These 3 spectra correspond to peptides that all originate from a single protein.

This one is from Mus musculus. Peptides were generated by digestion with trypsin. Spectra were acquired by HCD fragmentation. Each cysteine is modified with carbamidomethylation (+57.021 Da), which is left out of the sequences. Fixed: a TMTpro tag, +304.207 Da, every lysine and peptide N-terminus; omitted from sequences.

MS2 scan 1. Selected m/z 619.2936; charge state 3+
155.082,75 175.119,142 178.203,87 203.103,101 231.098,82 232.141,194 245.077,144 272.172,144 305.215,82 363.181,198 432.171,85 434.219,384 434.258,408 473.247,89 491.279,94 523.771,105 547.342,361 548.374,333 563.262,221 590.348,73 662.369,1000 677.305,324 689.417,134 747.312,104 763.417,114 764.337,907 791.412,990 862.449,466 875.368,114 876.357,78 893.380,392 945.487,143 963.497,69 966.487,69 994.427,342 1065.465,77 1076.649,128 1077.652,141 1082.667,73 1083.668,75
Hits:
1) ELDEATESNEAMGR (very high)
Peak assignments:
175.12	y1
203.10	internal-TE-CO
231.10	internal-TE
232.14	y2
245.08	internal-DE
305.22	whole tag
363.18	y3
432.17	internal-TESN
434.22	y4
434.26	b1
547.34	b2
563.26	y5
662.37	b3
677.31	y6
747.31	y7-NH3
763.42	a4
764.34	y7
791.41	b4
862.45	b5
875.37	y8-H2O
876.36	y8-NH3
893.38	y8
945.49	b6-H2O
963.50	b6
994.43	y9
1065.47	y10

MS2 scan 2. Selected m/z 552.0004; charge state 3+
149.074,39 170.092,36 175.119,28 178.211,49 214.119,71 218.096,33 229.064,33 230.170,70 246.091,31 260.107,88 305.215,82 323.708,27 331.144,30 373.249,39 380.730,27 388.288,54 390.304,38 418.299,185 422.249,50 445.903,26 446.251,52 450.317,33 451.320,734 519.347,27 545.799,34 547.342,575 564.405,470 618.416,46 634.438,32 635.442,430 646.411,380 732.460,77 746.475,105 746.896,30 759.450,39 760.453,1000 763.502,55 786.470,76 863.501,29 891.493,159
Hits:
1) LEVNMQALK (very high)
Peak assignments:
214.12	internal-VN
218.10	internal-NM-CO
246.09	internal-NM
260.11	internal-MQ
305.22	whole tag
331.14	internal-MQA
390.30	a1
418.30	b1
451.32	y1
519.35	a2
547.34	b2
564.41	y2
618.42	a3
635.44	y3
646.41	b3
732.46	a4
746.48	y4-NH3
760.45	b4
763.50	y4
863.50	a5
891.49	b5

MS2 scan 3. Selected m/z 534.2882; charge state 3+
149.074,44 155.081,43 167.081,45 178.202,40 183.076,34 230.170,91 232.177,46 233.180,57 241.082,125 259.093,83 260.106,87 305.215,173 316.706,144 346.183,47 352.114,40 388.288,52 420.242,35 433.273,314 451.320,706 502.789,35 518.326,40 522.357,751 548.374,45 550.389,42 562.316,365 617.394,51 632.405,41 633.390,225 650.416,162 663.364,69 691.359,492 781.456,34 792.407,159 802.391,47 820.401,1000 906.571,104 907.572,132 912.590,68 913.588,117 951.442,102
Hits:
1) QEEEMQAK (very high)
Peak assignments:
241.08	internal-EE-H2O
259.09	internal-EE
260.11	internal-MQ
305.22	whole tag
433.27	b1
451.32	y1
522.36	y2
562.32	b2
632.41	y3-H2O
633.39	y3-NH3
650.42	y3
663.36	a3
691.36	b3
781.46	y4
792.41	a4
802.39	b4-H2O
820.40	b4
951.44	b5

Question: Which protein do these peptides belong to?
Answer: Myosin-11 (Myh11, O08638).